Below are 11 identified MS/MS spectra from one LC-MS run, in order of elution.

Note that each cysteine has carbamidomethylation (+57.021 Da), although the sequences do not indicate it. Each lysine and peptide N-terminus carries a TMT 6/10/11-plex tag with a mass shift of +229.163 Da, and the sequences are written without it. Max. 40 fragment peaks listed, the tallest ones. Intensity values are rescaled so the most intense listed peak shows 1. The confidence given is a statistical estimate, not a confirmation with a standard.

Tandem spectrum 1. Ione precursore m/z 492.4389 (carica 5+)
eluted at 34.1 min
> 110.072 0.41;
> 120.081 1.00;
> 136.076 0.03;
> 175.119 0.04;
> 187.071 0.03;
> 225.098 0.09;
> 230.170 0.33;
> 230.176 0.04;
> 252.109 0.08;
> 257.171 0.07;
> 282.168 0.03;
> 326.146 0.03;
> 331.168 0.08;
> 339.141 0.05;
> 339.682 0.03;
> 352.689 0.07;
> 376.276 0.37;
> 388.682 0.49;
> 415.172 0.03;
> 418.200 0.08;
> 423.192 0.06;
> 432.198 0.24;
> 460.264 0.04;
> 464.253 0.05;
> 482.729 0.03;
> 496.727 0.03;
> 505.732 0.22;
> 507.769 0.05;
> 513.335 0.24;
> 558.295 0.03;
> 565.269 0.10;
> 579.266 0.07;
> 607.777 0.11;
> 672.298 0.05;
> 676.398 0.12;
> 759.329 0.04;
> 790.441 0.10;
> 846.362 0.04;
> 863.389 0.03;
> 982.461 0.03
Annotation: immonium H at 110.072, immonium F at 120.081, immonium Y at 136.076, int. GE at 187.071, int. SH at 225.098, tag ion at 230.170, int. HN at 252.109, y2++ at 257.171, int. TSH at 326.146, b3++ at 331.168, int. SHN at 339.141, y1 at 376.276, b4++ at 388.682, int. HNY at 415.172, b5-H2O++ at 423.192, b5++ at 432.198, y5++ at 464.253, b6-H2O++ at 496.727, b6++ at 505.732, y6++ at 507.769, y2 at 513.335, y7++ at 558.295, b7++ at 579.266, b8++ at 607.777, b9++ at 672.298, y3 at 676.398, b4-NH3 at 759.329, y4 at 790.441, b5-NH3 at 846.362, b5 at 863.389
Match: CRDDSFFGETSHNYHK
Reliability: 99%
Other possibilities: none close

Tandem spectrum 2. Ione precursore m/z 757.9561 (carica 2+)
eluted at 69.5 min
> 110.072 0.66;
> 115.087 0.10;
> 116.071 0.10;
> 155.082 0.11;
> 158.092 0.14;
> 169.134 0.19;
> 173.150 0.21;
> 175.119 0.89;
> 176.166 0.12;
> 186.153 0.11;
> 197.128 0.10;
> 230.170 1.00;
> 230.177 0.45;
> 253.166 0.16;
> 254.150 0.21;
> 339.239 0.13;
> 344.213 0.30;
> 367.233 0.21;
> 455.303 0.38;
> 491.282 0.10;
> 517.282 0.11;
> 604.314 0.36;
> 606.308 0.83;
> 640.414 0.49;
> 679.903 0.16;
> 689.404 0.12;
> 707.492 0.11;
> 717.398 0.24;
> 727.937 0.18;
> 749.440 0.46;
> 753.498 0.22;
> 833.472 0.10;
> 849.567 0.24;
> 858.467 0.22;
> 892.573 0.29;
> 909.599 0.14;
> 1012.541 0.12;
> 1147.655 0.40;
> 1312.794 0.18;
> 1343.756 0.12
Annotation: int. PG at 155.082, y1-NH3 at 158.092, y1 at 175.119, tag ion at 230.170, int. PGV at 254.150, b1 at 344.213, int. PGVI at 367.233, y8++ at 455.303, b2 at 491.282, b3 at 606.308, y6 at 640.414, precursor-NH3++ at 749.440, b5-NH3 at 858.467, y8-NH3 at 892.573, y8 at 909.599, b7-NH3 at 1012.541
Match: NFDLRPGVIVR
Reliability: 99%
Other possibilities: none close

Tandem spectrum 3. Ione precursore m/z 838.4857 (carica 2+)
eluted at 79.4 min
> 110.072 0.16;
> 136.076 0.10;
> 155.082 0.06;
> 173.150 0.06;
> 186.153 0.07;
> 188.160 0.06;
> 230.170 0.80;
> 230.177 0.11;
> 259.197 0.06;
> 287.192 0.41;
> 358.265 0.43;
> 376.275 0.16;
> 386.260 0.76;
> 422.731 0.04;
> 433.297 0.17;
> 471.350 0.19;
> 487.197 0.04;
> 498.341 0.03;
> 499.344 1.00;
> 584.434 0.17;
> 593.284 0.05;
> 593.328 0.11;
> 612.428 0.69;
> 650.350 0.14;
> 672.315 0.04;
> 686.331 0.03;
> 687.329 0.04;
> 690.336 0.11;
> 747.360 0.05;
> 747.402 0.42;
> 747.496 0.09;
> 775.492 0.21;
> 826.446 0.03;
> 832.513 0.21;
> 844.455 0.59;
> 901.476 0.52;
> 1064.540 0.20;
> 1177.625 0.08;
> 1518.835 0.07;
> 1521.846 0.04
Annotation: immonium Y at 136.076, int. GP at 155.082, tag ion at 230.170, a1 at 259.197, b1 at 287.192, a2 at 358.265, y1 at 376.275, b2 at 386.260, y6++ at 422.731, y2 at 433.297, a3 at 471.350, b3 at 499.344, a4 at 584.434, y3 at 593.328, b4 at 612.428, y4 at 650.350, y5 at 747.402, a5 at 747.496, b5 at 775.492, b6 at 832.513, y6 at 844.455, y7 at 901.476, y8 at 1064.540, y9 at 1177.625
Match: GVLLYGPPGCGK
Reliability: 99%
Other possibilities: none close

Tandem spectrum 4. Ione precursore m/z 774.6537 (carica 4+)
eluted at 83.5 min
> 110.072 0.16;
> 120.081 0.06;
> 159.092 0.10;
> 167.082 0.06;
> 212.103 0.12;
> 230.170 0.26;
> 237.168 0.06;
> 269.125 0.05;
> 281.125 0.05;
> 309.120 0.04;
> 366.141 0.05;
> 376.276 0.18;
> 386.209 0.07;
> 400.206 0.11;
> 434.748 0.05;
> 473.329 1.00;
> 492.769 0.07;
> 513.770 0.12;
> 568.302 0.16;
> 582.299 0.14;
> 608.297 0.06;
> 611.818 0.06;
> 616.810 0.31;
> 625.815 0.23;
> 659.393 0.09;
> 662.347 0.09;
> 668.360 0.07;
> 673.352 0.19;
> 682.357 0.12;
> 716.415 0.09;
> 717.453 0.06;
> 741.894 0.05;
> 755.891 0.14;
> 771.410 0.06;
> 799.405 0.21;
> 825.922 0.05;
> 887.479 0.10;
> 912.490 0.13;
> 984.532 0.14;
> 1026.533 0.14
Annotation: immonium H at 110.072, immonium F at 120.081, immonium W at 159.092, int. PN at 212.103, tag ion at 230.170, y2++ at 237.168, int. PNG at 269.125, y1 at 376.276, b6++ at 400.206, y2 at 473.329, y8++ at 492.769, b8++ at 513.770, b9++ at 582.299, b10-H2O++ at 616.810, b10++ at 625.815, y4 at 659.393, b5 at 662.347, b11-H2O++ at 673.352, b11++ at 682.357, y5 at 716.415, b12++ at 755.891, a6 at 771.410, b6 at 799.405, y7 at 887.479, b7 at 912.490, y8 at 984.532, b8 at 1026.533
Match: FNGGGHINHSIFWTNLSPNGGGEPK
Reliability: 99%
Other possibilities: none close

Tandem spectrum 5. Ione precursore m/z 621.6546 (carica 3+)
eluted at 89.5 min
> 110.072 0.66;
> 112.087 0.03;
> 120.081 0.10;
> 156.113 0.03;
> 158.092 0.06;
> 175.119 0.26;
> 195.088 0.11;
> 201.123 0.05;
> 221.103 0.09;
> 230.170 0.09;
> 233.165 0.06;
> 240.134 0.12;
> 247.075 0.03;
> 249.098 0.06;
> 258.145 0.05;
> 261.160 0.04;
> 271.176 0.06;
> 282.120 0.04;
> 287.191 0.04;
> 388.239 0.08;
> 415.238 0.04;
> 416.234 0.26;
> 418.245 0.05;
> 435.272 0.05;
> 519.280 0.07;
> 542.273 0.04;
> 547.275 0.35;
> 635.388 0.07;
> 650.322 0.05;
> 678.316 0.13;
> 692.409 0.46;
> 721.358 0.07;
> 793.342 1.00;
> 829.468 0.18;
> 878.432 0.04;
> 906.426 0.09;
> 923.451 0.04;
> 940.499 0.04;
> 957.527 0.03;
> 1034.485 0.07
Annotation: immonium H at 110.072, immonium R-NH3 at 112.087, immonium F at 120.081, y1-NH3 at 158.092, y1 at 175.119, int. HG at 195.088, int. SL at 201.123, tag ion at 230.170, int. LF-CO at 233.165, int. GSL-H2O at 240.134, int. MD at 247.075, int. GSL at 258.145, int. LF at 261.160, y2-NH3 at 271.176, int. HGS at 282.120, b1 at 287.191, a2 at 388.239, y7++ at 415.238, b2 at 416.234, y3-NH3 at 418.245, y3 at 435.272, a3 at 519.280, b3 at 547.275, y5 at 635.388, a4 at 650.322, b4 at 678.316, y6 at 692.409, b5 at 793.342, y7 at 829.468, a6 at 878.432, b6 at 906.426, y8-NH3 at 940.499, y8 at 957.527, b7 at 1034.485
Match: GEMMDLQHGSLFLR
Reliability: 99%
Other possibilities: none close

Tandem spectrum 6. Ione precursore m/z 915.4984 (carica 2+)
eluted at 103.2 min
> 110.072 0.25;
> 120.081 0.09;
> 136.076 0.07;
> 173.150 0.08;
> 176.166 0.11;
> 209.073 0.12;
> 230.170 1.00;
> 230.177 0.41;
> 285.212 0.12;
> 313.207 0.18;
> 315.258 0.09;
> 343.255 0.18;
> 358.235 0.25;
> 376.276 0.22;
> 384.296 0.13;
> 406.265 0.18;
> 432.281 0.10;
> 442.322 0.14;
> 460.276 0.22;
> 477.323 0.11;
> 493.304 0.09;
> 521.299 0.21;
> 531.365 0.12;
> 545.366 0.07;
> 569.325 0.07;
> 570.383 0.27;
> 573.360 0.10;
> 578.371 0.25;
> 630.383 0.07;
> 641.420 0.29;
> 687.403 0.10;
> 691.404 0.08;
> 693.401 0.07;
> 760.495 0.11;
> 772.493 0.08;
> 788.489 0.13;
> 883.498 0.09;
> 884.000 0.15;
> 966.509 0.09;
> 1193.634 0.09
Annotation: immonium F at 120.081, tag ion at 230.170, y1 at 376.276, b2-CH4SO at 460.276, y2 at 477.323, b3-CH4SO at 573.360, y3 at 578.371, b4-CH4SO at 630.383, b5-CH4SO at 687.403, y4 at 693.401, precursor-CH4SO++ at 883.498, precursor-CH4SO++ M+1 at 884.000, y6 at 966.509, y9 at 1193.634
Match: M(+15.99)FIGGLSWDTTK
Reliability: 90%
Other possibilities: none close

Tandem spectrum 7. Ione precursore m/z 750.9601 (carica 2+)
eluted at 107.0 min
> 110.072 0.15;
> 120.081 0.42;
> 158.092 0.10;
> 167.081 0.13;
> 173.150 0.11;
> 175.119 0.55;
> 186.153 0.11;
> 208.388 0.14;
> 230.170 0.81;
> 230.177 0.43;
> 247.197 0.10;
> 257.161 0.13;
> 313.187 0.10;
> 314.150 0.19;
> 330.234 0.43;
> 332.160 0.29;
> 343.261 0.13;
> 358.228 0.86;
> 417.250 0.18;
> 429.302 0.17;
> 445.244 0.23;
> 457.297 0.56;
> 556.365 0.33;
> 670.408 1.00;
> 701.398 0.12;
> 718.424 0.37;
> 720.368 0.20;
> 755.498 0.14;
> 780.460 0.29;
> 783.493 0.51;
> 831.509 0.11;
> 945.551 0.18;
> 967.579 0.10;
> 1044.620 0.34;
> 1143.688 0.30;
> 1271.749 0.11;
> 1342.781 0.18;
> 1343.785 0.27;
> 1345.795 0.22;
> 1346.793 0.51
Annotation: immonium F at 120.081, y1-NH3 at 158.092, y1 at 175.119, tag ion at 230.170, y2-NH3 at 257.161, int. VVN at 313.187, int. PSF-H2O at 314.150, a1 at 330.234, int. PSF at 332.160, b1 at 358.228, a2 at 429.302, int. IPSF at 445.244, b2 at 457.297, b3 at 556.365, b4 at 670.408, y6-NH3 at 701.398, y6 at 718.424, a5 at 755.498, b5 at 783.493, y7 at 831.509, y8 at 945.551, b7 at 967.579, y9 at 1044.620, y10 at 1143.688
Match: QVVNIPSFIVR
Reliability: 99%
Other possibilities: none close

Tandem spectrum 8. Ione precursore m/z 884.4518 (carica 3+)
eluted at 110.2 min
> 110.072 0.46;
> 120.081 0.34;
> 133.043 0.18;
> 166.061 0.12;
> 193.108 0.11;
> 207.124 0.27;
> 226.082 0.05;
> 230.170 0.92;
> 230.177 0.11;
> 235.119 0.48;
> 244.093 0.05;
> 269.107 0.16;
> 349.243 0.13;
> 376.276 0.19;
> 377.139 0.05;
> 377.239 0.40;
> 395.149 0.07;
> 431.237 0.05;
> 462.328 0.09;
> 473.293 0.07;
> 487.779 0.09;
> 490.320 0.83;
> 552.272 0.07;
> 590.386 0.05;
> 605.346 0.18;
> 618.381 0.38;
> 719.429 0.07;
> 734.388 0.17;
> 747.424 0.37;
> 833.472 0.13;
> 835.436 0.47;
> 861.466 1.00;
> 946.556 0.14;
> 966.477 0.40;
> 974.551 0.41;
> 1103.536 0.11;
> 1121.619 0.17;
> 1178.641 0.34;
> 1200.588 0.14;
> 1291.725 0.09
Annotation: immonium H at 110.072, immonium F at 120.081, immonium C(cam) at 133.043, int. PH-CO at 207.124, int. EN-H2O at 226.082, tag ion at 230.170, int. PH at 235.119, int. EN at 244.093, int. HM at 269.107, a1 at 349.243, y1 at 376.276, b1 at 377.239, int. CPH at 395.149, a2 at 462.328, y2-NH3 at 473.293, b2 at 490.320, y7++ at 552.272, a3 at 590.386, y3 at 605.346, b3 at 618.381, a4 at 719.429, y4 at 734.388, b4 at 747.424, a5 at 833.472, y5 at 835.436, b5 at 861.466, a6 at 946.556, y6 at 966.477, b6 at 974.551, y7 at 1103.536, b7 at 1121.619, b8 at 1178.641, y8 at 1200.588, b9 at 1291.725
Match: FIQENIFGICPHMTEDNK
Reliability: 99%
Other possibilities: none close

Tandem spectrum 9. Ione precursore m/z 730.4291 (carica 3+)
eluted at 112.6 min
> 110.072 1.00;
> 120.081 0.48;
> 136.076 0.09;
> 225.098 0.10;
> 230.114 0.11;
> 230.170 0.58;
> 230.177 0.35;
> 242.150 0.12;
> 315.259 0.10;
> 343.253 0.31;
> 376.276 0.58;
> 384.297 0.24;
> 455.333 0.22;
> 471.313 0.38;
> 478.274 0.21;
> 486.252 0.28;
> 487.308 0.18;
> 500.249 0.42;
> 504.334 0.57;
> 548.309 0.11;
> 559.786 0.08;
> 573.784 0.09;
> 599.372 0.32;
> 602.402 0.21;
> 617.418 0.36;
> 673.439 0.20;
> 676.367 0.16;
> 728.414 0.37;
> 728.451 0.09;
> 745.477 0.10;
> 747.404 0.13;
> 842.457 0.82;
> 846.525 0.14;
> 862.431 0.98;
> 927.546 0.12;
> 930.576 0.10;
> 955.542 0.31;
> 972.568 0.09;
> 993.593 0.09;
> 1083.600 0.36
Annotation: immonium F at 120.081, int. TQ at 230.114, tag ion at 230.170, int. LQ at 242.150, a1 at 315.259, b1 at 343.253, y1 at 376.276, b2 at 471.313, y2-NH3 at 487.308, y2 at 504.334, b3 at 599.372, y3 at 617.418, b4 at 728.414, y4-NH3 at 728.451, y4 at 745.477, b5 at 842.457, y5 at 846.525, a6 at 927.546, b6 at 955.542, y6 at 993.593, b7 at 1083.600
Match: LQQENLQIFTQLQK
Reliability: 99%
Other possibilities: none close

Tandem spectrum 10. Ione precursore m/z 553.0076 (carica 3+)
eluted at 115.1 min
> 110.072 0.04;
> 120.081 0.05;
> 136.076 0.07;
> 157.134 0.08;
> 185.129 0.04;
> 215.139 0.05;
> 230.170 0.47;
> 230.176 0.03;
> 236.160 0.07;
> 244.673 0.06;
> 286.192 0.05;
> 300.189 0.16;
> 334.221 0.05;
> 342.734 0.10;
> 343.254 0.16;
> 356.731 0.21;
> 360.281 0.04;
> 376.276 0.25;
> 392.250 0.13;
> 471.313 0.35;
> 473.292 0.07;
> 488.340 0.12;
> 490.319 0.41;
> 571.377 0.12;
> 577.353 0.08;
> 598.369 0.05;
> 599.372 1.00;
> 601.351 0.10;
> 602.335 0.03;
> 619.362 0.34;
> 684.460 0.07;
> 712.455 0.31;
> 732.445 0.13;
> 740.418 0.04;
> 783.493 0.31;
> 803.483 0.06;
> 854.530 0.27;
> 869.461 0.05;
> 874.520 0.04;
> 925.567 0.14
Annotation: int. IA-CO at 157.134, int. IA at 185.129, tag ion at 230.170, b1 at 343.254, y1 at 376.276, b2 at 471.313, y2-NH3 at 473.292, y2 at 490.319, a3 at 571.377, b3 at 599.372, y3-H2O at 601.351, y3-NH3 at 602.335, y3 at 619.362, a4 at 684.460, b4 at 712.455, y4 at 732.445, b5 at 783.493, y5 at 803.483, b6 at 854.530, y6 at 874.520, b7 at 925.567
Match: LQQIAAALENK
Reliability: 99%
Other possibilities: none close

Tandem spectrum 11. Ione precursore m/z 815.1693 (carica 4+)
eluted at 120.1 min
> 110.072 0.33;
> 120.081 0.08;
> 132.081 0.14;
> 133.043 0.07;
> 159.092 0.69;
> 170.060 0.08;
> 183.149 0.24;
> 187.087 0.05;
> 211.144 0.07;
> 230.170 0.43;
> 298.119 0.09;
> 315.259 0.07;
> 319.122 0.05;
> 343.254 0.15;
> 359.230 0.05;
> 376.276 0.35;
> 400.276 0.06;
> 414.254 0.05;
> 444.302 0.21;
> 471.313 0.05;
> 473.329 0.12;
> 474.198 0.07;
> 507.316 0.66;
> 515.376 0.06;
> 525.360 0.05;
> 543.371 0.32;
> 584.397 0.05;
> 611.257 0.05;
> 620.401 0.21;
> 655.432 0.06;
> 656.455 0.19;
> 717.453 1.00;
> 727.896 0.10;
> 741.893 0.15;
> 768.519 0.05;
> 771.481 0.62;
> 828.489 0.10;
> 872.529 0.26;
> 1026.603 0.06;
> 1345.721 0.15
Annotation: immonium H at 110.072, immonium F at 120.081, immonium C(cam) at 133.043, immonium W at 159.092, int. PI-CO at 183.149, int. PI at 211.144, tag ion at 230.170, a1 at 315.259, b1 at 343.254, y4++ at 359.230, y1 at 376.276, b2 at 444.302, int. PGFGD at 474.198, y2 at 507.316, a3 at 515.376, b3-H2O at 525.360, b3 at 543.371, int. PGFGDH at 611.257, y3 at 620.401, b4 at 656.455, y4 at 717.453, b12++ at 741.893, b5 at 771.481, y5-NH3 at 828.489, b6 at 872.529, b8 at 1026.603, b11 at 1345.721
Match: LTVIDTPGFGDHINNENCWQPIMK
Reliability: 99%
Other possibilities: none close

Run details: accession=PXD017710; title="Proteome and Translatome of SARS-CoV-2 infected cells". Sample source (organism): Homo sapiens. Conditions of this sample: run type: fraction series; material: cells; fraction: 7. Cleaved with trypsin. The measurements used Q Exactive HF as the mass spectrometer and HCD for fragmentation.